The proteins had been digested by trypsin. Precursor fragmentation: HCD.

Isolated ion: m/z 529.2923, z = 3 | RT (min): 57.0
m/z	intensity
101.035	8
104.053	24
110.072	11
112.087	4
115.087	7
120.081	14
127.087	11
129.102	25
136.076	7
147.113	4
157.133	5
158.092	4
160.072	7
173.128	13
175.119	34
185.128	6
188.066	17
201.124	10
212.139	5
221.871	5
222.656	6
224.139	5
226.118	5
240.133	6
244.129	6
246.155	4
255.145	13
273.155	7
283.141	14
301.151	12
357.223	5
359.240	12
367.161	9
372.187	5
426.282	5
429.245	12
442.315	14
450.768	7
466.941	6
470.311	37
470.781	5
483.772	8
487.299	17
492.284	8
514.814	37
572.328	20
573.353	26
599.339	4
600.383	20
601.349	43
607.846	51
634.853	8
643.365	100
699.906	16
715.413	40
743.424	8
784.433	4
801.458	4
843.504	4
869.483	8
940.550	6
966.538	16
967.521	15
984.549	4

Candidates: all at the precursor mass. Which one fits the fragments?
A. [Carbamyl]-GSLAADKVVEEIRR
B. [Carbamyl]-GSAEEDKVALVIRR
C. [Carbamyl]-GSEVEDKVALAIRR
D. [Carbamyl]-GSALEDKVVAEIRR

A = [Carbamyl]-GSLAADKVVEEIRR. The number of matched b and y ions is 15 for A, 6 for B, 6 for C and 9 for D.

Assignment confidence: high
Identified fragments: 643.365 is y11++ | 607.846 is y10++ | 514.814 is y8++ | 175.119 is y1 | 573.353 is y4 | 572.328 is y9++ | 188.066 is b2 | 699.906 is y12++ | 283.141 is b3-H2O | 173.128 is internal-SL-CO | 429.245 is y11+++ | 301.151 is b3 | 201.124 is internal-SL | 743.424 is y13++ | 634.853 is y11-NH3++ | 101.035 is b1 | 273.155 is a3 | 160.072 is a2 | 450.768 is y7++ | 185.128 is internal-LA | 244.129 is internal-DK | 466.941 is y12+++ | 222.656 is y3++ | 372.187 is b4 | 157.133 is internal-LA-CO | 158.092 is y1-NH3 | 112.087 is immonium R-NH3 | 784.433 is y6-NH3 | 599.339 is y10-NH3++ | 801.458 is y6